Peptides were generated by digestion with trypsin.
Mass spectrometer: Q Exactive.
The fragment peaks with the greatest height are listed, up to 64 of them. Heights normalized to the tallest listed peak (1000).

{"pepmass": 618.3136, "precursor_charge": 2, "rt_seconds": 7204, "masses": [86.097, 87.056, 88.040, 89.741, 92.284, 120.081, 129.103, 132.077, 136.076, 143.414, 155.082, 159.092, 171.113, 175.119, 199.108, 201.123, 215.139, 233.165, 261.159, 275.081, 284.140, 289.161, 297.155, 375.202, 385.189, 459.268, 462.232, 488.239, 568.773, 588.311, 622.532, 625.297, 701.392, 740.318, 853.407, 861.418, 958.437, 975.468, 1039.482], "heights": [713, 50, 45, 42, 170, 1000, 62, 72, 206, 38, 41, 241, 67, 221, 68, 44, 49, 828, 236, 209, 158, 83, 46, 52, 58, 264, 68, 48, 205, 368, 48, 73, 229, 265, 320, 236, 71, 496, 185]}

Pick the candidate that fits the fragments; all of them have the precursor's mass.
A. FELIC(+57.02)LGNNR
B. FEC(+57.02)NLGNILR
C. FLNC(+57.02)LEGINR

Option C: FLNC(+57.02)LEGINR. Compare the matched b and y ions: 2 for A, 1 for B and 10 for C.

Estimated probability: 99%
Marked peaks:
175.119  y1
289.161  y2
459.268  y4
588.311  y5
701.392  y6
861.418  y7
975.468  y8
488.239  y8^2
261.159  b2
375.202  b3
958.437  y8-NH3
233.165  a2
171.113  int. GI
275.081  int. NC(+57.02)
86.097  immonium L/I
87.056  immonium N
120.081  immonium F
Another precursor seems to contribute: TPWLDYASER (2+), giving b2 199.108, b3 385.189, y4 462.232, y5 625.297, y6 740.318, y7 853.407, y8 1039.482